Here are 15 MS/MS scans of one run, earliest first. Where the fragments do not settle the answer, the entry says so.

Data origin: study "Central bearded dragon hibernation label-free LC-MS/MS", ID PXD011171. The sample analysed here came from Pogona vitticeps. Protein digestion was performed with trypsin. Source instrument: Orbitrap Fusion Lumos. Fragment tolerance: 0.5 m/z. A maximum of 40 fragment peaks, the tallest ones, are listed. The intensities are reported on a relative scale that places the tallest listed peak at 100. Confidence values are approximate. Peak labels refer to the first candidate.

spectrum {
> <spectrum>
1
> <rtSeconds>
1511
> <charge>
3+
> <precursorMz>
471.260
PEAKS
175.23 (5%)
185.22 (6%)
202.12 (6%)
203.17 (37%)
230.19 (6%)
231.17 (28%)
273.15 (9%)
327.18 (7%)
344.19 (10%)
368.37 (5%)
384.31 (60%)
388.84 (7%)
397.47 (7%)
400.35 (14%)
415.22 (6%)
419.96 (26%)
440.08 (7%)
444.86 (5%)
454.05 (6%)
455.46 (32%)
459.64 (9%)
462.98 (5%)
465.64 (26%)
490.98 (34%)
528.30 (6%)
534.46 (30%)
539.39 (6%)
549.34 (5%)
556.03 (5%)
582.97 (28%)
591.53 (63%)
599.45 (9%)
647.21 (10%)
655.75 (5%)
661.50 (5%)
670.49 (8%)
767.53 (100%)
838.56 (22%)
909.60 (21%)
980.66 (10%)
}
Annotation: {"y1": 175.23, "a2": 203.17, "b2": 231.17, "b3-H2O": 327.18, "y7++": 384.31, "y3": 400.35, "b4-NH3": 415.22, "y8++": 419.96, "y9++": 455.46, "p-H2O+++": 465.64, "y10++": 490.98, "y4": 528.30, "y11++": 534.46, "y12++": 591.53, "y5": 599.45, "y6": 670.49, "y7": 767.53, "y8": 838.56, "y9": 909.60, "y10": 980.66}
Best candidate: TENSAAAPAAKPKR
Confidence: almost certain, 99%
Modified residues: none | Molecular formula: C59H102N20O20 | Calculated monoisotopic mass: 1410.7579 Da | Explained intensity: 78% | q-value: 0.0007 | Observed mass: 1410.758 Da

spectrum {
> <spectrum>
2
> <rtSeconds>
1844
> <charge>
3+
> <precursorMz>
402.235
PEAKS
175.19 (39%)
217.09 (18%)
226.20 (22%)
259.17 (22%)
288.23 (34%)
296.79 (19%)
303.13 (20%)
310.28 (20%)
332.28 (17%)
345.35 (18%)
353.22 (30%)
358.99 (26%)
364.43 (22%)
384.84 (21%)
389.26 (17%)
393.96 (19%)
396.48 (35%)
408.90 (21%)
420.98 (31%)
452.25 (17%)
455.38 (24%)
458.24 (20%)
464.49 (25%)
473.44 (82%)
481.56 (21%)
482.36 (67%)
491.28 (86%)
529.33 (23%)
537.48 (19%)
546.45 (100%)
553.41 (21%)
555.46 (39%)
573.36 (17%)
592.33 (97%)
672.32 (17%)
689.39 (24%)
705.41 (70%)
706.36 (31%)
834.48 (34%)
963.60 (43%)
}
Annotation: {"y1": 175.19, "y5++": 296.79, "y2": 303.13, "y6++ or b3-H2O": 353.22, "p-H2O+++": 396.48, "y7-H2O++": 408.90, "y8++": 482.36, "y4": 491.28, "y9-H2O++": 537.48, "y9++": 546.45, "y5": 592.33, "y6": 705.41, "y6 13C": 706.36, "y7": 834.48, "y8": 963.60}
Best candidate: LKEELTSTKR
Confidence: almost certain, 99%
Modified residues: none | Molecular formula: C51H93N15O18 | Calculated monoisotopic mass: 1203.6823 Da | Explained intensity: 53% | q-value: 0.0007 | Observed mass: 1203.683 Da

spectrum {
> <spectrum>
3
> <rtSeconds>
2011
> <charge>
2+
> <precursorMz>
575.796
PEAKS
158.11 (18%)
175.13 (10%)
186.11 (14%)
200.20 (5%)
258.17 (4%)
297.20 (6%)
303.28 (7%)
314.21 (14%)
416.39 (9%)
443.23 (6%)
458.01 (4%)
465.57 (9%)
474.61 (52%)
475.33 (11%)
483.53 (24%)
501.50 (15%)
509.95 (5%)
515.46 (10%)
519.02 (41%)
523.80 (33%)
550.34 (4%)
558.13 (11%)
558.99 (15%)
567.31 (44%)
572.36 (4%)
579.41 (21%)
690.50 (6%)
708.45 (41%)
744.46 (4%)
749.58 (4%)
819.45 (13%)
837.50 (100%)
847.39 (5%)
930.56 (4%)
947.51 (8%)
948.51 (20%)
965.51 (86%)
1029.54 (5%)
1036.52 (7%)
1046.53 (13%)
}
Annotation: {"a2 or y1-NH3": 158.11, "y1": 175.13, "b2": 186.11, "b3-NH3": 297.20, "y2": 303.28, "b3": 314.21, "y3": 416.39, "b4": 443.23, "y7++": 483.53, "y8-H2O++": 509.95, "y8++": 519.02, "b5": 572.36, "y4": 579.41, "y5-H2O": 690.50, "y5": 708.45, "y6-H2O": 819.45, "y6": 837.50, "y7-H2O": 947.51, "y7-NH3 or a8": 948.51, "y7": 965.51, "y8": 1036.52}
Best candidate: NAQEEYIKR
Confidence: almost certain, 99%
Modified residues: none | Molecular formula: C49H79N15O17 | Calculated monoisotopic mass: 1149.5778 Da | Explained intensity: 65% | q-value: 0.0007 | Observed mass: 1149.577 Da

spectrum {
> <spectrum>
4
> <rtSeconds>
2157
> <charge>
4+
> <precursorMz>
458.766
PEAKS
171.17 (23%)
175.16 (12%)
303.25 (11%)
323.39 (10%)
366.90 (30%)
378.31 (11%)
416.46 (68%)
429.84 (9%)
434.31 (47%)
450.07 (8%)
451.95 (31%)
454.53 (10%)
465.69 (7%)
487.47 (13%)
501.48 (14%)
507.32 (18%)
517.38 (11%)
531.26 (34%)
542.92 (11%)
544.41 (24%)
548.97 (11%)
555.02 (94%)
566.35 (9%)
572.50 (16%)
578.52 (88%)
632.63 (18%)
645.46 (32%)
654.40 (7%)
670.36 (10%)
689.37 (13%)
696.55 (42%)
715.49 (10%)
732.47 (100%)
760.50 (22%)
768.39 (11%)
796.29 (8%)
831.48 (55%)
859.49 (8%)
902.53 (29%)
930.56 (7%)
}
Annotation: {"y6++": 323.39, "y8++": 416.46, "y9++": 451.95, "p-H2O++++": 454.53, "b8++": 465.69, "b9++": 501.48, "y6": 645.46, "y7": 760.50, "y8": 831.48, "y9": 902.53, "b8": 930.56}
Best candidate: LYPLISRSAADVRVSGK
Confidence: highly likely, 90%
Modified residues: none | Molecular formula: C81H138N24O24 | Calculated monoisotopic mass: 1831.0316 Da | Explained intensity: 29% | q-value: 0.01 | Observed mass: 1831.035 Da

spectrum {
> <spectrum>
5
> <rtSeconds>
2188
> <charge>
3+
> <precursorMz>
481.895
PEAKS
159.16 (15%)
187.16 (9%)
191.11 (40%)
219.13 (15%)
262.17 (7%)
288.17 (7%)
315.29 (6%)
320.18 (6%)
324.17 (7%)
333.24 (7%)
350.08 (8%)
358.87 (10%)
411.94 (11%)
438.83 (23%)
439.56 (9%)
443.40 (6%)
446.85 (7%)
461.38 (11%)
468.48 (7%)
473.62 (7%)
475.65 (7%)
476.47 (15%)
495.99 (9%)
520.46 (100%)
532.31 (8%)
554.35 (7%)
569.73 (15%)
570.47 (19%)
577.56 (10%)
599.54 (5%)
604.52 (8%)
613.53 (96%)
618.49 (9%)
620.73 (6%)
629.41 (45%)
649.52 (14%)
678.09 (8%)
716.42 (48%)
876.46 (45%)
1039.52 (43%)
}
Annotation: {"a2": 191.11, "b2": 219.13, "y2": 262.17, "b3-H2O": 288.17, "y3": 333.24, "y7++": 358.87, "y8++": 438.83, "y4-H2O": 443.40, "y4": 461.38, "y9++": 520.46, "y5": 532.31, "y10++": 569.73, "y11-H2O++": 604.52, "y11++": 613.53, "y6": 629.41, "y7": 716.42, "y8": 876.46, "y9": 1039.52}
Best candidate: SMSVYC(cam)SPAKASR
Confidence: almost certain, 99%
Modified residues: carbamidomethylation on C6 | Molecular formula: C59H98N18O20S2 | Calculated monoisotopic mass: 1442.6646 Da | Explained intensity: 73% | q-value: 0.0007 | Observed mass: 1442.663 Da

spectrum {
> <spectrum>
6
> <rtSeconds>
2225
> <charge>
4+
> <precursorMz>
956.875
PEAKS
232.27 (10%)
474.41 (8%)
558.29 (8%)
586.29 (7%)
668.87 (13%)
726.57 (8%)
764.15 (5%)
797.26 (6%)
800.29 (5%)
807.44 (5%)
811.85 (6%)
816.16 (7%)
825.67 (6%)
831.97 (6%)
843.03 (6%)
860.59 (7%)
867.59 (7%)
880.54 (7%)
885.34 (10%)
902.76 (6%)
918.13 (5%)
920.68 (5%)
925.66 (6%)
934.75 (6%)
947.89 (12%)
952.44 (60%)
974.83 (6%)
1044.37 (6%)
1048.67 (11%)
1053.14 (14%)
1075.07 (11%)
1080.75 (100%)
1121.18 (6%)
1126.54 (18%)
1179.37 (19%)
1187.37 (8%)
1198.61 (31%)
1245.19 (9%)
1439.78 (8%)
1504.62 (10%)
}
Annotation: {"y2": 232.27, "y8++": 474.41, "a4": 558.29, "b4": 586.29, "y11++": 668.87, "y12++": 726.57, "b7-H2O": 885.34, "p-H2O++++": 952.44, "y25+++": 974.83, "y18++": 1053.14, "y28+++": 1080.75, "y29+++": 1126.54, "b20-NH3++ or y30+++": 1179.37, "b20++": 1187.37, "b30+++": 1198.61, "b21++": 1245.19, "b24++": 1439.78}
Best candidate: C(cam)QC(cam)HPGYSGVRC(cam)EEPPSC(cam)PDDC(cam)NDQGRC(cam)VDGR
Confidence: highly likely, 90%
Modified residues: carbamidomethylation on C1, carbamidomethylation on C3, carbamidomethylation on C12, carbamidomethylation on C18, carbamidomethylation on C22 and carbamidomethylation on C28 | Molecular formula: C147H226N52O57S6 | Calculated monoisotopic mass: 3823.4709 Da | Explained intensity: 68% | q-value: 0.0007 | Observed mass: 3823.471 Da

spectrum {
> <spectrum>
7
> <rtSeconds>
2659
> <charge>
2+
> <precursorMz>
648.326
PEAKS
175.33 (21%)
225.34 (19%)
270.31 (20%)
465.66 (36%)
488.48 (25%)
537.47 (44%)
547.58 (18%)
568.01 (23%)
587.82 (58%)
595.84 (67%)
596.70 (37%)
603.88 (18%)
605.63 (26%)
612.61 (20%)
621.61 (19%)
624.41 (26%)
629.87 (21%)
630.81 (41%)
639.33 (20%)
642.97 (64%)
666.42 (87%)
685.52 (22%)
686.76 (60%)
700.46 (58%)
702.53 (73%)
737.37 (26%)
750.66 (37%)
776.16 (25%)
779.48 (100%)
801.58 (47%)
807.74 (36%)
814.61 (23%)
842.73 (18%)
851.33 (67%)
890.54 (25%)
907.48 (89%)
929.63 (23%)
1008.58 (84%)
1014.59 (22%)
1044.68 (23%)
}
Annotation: {"y1 or b2": 175.33, "b3-H2O": 270.31, "y5": 537.47, "p-H2O++": 639.33, "y6": 666.42, "y7": 779.48, "y8-NH3": 890.54, "y8": 907.48, "y9": 1008.58}
Best candidate: SSLTQLESSTSR
Confidence: almost certain, 99%
Modified residues: none | Molecular formula: C51H90N16O23 | Calculated monoisotopic mass: 1294.6365 Da | Explained intensity: 31% | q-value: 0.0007 | Observed mass: 1294.637 Da

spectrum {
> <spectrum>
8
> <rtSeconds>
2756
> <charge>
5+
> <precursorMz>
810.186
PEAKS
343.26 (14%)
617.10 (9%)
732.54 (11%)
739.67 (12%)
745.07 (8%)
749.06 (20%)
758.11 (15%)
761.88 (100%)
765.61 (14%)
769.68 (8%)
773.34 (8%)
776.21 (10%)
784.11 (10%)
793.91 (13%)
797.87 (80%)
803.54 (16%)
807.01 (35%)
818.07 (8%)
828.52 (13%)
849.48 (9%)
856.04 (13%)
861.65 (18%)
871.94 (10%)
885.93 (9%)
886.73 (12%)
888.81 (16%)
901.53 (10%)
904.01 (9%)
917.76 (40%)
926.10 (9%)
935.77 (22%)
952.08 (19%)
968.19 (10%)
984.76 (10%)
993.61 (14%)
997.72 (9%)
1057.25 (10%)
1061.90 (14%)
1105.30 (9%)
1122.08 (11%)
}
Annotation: {"y6++": 343.26, "b21+++": 776.21, "y15++": 861.65, "y16++": 917.76, "b18++": 993.61, "y19++": 1105.30}
Best candidate: MLHDNQQGSSQPRQSGSFKVLQDM(ox)VSEESDGRPVTR
Confidence: highly likely, 90%
Modified residues: oxidation on M24 | Molecular formula: C165H268N54O61S2 | Calculated monoisotopic mass: 4045.8970 Da | Explained intensity: 15% | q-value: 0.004 | Observed mass: 4045.894 Da

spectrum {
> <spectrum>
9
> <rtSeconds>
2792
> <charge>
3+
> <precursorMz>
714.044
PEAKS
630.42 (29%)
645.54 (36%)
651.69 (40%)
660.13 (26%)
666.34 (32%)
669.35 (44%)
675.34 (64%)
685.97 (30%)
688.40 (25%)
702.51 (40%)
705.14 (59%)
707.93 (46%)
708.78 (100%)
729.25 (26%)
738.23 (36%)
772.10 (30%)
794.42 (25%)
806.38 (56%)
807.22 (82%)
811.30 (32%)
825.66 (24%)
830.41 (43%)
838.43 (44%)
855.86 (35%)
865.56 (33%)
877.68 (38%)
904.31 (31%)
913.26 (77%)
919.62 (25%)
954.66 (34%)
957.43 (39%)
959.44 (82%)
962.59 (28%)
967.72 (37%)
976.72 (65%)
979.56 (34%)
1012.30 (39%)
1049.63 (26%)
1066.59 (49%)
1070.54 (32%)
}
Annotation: {"b6": 666.34, "y13++": 738.23, "b7": 794.42, "y14++": 806.38, "y15++": 855.86, "b15++": 877.68, "y16++": 913.26, "b8 or y9": 957.43, "b17++": 976.72, "b18++": 1012.30, "y10 or b9": 1070.54}
Best candidate: DAENVHQYLLQRKASPTAV
Confidence: almost certain, 99%
Modified residues: none | Molecular formula: C93H150N28O30 | Calculated monoisotopic mass: 2139.1073 Da | Explained intensity: 28% | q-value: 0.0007 | Observed mass: 2139.110 Da

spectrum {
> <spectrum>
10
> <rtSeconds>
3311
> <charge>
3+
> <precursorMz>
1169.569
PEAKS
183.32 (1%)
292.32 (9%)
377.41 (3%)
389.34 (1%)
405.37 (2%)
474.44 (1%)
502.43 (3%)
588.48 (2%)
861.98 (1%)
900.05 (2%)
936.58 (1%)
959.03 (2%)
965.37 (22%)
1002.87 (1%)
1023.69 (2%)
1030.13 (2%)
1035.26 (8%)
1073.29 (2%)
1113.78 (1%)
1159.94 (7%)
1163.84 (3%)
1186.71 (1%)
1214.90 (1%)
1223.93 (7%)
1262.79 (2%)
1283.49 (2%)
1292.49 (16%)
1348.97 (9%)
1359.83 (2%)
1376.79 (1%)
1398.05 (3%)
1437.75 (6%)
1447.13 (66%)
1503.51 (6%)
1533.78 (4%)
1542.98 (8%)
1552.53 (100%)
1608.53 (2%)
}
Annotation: {"b3": 292.32, "a4": 377.41, "b4": 405.37, "b5": 502.43, "y5": 588.48, "y8": 936.58, "y27+++": 1035.26, "p-H2O+++": 1163.84, "y10": 1186.71, "y21++": 1223.93, "y22++": 1292.49, "y23++": 1348.97, "y25-H2O++": 1437.75, "y25++": 1447.13, "y26++": 1503.51, "y13": 1533.78, "y27-H2O++": 1542.98}
Best candidate: AGYIPIPVIHEGAENRQQPSYYSGYQPGMQR
Confidence: highly likely, 90%
Modified residues: none | Molecular formula: C156H232N44O47S | Calculated monoisotopic mass: 3505.6837 Da | Explained intensity: 49% | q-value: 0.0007 | Observed mass: 3505.685 Da

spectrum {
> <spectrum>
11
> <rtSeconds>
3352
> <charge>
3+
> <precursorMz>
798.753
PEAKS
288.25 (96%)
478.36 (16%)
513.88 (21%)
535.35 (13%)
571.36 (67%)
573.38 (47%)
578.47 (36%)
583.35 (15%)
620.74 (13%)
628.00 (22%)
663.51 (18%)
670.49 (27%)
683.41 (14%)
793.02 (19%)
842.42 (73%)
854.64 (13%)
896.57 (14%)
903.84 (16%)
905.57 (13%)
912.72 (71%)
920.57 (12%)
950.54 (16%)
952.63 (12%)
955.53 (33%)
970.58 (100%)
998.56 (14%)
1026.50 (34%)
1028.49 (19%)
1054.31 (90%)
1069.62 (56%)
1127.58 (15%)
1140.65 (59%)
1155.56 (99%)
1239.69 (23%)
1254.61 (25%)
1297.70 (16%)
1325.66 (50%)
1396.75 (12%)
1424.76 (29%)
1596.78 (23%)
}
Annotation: {"y2": 288.25, "b9++": 478.36, "b10++": 513.88, "y10++": 535.35, "y5": 571.36, "b5": 573.38, "b11++": 578.47, "y12++": 620.74, "b12++": 628.00, "b13++": 663.51, "y6": 670.49, "p-H2O+++": 793.02, "b8": 842.42, "y8-NH3": 896.57, "b18-H2O++ or b18-NH3++": 903.84, "b18++": 912.72, "b9": 955.53, "y9": 970.58, "a10": 998.56, "b10": 1026.50, "b21++": 1054.31, "y10": 1069.62, "a11": 1127.58, "y11": 1140.65, "b11": 1155.56, "y12": 1239.69, "b12": 1254.61, "a13": 1297.70, "b13": 1325.66, "a14": 1396.75, "b14": 1424.76, "b16": 1596.78}
Best candidate: ARDMVPGDIAEVAVGDKVPADIR
Confidence: almost certain, 99%
Modified residues: none | Molecular formula: C102H172N30O34S | Calculated monoisotopic mass: 2393.2373 Da | Explained intensity: 92% | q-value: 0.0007 | Observed mass: 2393.237 Da

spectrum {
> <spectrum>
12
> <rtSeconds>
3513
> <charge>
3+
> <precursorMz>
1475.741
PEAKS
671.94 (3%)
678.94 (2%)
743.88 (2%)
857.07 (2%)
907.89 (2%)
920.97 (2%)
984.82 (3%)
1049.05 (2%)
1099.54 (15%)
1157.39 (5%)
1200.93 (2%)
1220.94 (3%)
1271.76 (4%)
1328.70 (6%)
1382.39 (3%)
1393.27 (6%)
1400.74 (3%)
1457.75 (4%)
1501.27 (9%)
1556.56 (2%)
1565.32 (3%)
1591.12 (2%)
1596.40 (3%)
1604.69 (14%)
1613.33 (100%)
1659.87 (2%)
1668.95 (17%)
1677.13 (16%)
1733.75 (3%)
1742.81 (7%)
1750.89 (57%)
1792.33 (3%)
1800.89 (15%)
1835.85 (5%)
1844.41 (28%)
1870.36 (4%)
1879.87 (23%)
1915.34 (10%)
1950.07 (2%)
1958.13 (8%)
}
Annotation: {"y17++": 984.82, "y19++": 1099.54, "y28-H2O++ or y28-NH3++": 1604.69, "y28++": 1613.33, "y29++": 1677.13, "y30++": 1750.89, "y33-H2O++": 1870.36, "y33++": 1879.87, "y34++": 1915.34}
Best candidate: LLGPESAASVFQPQSEENTQDTQQQNLESTRLQVPTAQVR
Confidence: highly likely, 90%
Modified residues: none | Molecular formula: C186H302N56O69 | Calculated monoisotopic mass: 4424.1844 Da | Explained intensity: 60% | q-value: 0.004 | Observed mass: 4424.201 Da

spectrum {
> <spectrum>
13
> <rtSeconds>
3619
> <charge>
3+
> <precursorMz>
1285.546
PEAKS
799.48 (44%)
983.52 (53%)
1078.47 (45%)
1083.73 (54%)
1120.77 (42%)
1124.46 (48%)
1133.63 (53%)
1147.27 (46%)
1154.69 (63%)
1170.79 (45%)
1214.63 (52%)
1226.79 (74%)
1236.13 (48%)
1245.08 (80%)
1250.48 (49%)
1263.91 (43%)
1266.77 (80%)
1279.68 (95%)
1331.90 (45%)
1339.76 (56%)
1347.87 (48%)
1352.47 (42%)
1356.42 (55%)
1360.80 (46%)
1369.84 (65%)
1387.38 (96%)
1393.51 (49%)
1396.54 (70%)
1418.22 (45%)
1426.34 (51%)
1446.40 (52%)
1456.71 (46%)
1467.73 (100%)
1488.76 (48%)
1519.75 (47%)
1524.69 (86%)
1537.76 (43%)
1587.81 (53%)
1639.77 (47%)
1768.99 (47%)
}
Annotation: {"b7": 799.48, "b9": 983.52, "b24++": 1083.73, "b11": 1154.69, "p-H2O+++": 1279.68, "b13": 1339.76, "b14": 1396.54, "b15": 1467.73, "b16": 1524.69}
Best candidate: GFGSFRFPSGNQGGAGPSQGAGGSGGGNVYSEDNDDDLYG
Confidence: about even, 60%
Alternative assignments: another sequence or form - about even, 40%
Observed mass: 3853.616 Da

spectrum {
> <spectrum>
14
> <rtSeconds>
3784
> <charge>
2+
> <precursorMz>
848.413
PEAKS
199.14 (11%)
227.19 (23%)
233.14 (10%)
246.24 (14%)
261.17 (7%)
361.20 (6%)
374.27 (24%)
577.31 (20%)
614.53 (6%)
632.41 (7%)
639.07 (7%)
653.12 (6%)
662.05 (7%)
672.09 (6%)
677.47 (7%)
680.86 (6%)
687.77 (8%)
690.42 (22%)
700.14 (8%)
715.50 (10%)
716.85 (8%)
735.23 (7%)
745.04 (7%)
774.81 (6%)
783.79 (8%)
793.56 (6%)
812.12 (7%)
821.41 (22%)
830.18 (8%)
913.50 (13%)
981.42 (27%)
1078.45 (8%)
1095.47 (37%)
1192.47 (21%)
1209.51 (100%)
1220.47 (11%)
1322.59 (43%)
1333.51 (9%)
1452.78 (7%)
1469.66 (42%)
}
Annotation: {"a2": 199.14, "b2": 227.19, "y2": 246.24, "y3": 361.20, "b3": 374.27, "y5": 577.31, "y11++": 662.05, "y6": 690.42, "b6": 715.50, "y12++": 735.23, "y7": 821.41, "y8": 981.42, "y9-NH3": 1078.45, "y9": 1095.47, "y10-NH3": 1192.47, "y10": 1209.51, "y11": 1322.59, "y12-NH3": 1452.78, "y12": 1469.66}
Best candidate: ILFINNC(cam)MLTDDAR
Confidence: almost certain, 99%
Modified residues: carbamidomethylation on C7 | Molecular formula: C72H118N20O23S2 | Calculated monoisotopic mass: 1694.8120 Da | Explained intensity: 74% | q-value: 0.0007 | Observed mass: 1694.811 Da

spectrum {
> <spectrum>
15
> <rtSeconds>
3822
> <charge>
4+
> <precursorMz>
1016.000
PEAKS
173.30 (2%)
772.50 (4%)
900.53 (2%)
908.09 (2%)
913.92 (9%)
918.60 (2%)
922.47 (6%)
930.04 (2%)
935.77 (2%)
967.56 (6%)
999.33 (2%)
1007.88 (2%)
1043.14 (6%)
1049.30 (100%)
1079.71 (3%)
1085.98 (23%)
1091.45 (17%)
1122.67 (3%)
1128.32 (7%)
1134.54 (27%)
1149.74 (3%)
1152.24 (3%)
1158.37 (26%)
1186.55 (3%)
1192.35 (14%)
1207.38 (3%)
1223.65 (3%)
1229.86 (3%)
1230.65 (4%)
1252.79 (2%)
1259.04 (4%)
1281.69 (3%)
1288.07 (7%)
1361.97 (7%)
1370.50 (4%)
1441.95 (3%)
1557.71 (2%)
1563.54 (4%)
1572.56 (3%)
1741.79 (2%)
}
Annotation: {"y22+++": 913.92, "y15++": 930.04, "y26+++": 1091.45, "b29+++": 1122.67, "y27+++ or a11": 1134.54, "y18++": 1158.37, "y30+++": 1229.86, "y22++": 1370.50, "y25++": 1572.56}
Best candidate: SLSSNTAEQPFC(cam)PLVDNWRPLQPLNNRMVRTQYE
Confidence: highly likely, 90%
Modified residues: carbamidomethylation on C12 | Molecular formula: C176H274N52O55S2 | Calculated monoisotopic mass: 4059.9684 Da | Explained intensity: 29% | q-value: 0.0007 | Observed mass: 4059.971 Da